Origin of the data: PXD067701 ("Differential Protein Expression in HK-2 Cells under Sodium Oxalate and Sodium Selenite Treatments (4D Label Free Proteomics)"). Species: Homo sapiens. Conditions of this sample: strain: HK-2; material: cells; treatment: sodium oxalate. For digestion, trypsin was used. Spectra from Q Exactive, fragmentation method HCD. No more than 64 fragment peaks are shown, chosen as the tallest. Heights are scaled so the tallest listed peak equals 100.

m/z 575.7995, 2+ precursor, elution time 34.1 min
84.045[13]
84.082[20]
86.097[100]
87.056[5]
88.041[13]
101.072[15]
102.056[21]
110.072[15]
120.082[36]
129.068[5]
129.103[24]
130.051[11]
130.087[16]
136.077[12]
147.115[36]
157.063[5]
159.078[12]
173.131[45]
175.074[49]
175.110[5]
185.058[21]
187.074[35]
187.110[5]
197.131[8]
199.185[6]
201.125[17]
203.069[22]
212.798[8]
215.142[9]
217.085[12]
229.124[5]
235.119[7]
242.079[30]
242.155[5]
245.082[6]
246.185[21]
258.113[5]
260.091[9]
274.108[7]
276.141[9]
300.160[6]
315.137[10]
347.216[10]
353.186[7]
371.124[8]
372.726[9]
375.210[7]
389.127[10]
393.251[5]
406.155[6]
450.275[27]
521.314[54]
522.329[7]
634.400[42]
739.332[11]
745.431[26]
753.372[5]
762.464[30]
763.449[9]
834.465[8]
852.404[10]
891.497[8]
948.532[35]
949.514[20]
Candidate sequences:
  DSGEQIAGFVK - 99%
Modifications: none; Measured neutral mass: 1149.584 Da; Cleavage: one end was not made by the enzyme; Order not shown by the fragments: D1-S2
Ions assigned:
84.045[13] E-H2O immonium
84.082[20] K-NH3 immonium
86.097[100] L/I immonium
87.056[5] unknown
88.041[13] a1
101.072[15] Q immonium
102.056[21] E immonium
110.072[15] unknown
120.082[36] F immonium
129.068[5] AG internal
129.103[24] y1-H2O
130.051[11] unknown
130.087[16] y1-NH3
136.077[12] unknown
147.115[36] y1
157.063[5] unknown
159.078[12] GE-CO internal
173.131[45] unknown
175.074[49] a2
175.110[5] unknown
185.058[21] b2-H2O
187.074[35] GE internal
187.110[5] unknown
197.131[8] unknown
199.185[6] unknown
201.125[17] unknown
203.069[22] b2
212.798[8] unknown
215.142[9] unknown
217.085[12] unknown
229.124[5] unknown
235.119[7] unknown
242.079[30] b3-H2O
242.155[5] QI internal
245.082[6] unknown
246.185[21] y2
258.113[5] EQ internal
260.091[9] b3
274.108[7] SGE internal
276.141[9] unknown
300.160[6] unknown
315.137[10] unknown
347.216[10] unknown
353.186[7] unknown
371.124[8] b4-H2O
372.726[9] unknown
375.210[7] AGFV internal
389.127[10] unknown
393.251[5] y3
406.155[6] unknown
450.275[27] y4
521.314[54] y5
522.329[7] unknown
634.400[42] y6
739.332[11] unknown
745.431[26] y7-NH3
753.372[5] unknown
762.464[30] y7
763.449[9] unknown
834.465[8] unknown
852.404[10] unknown
891.497[8] y8
948.532[35] y9
949.514[20] unknown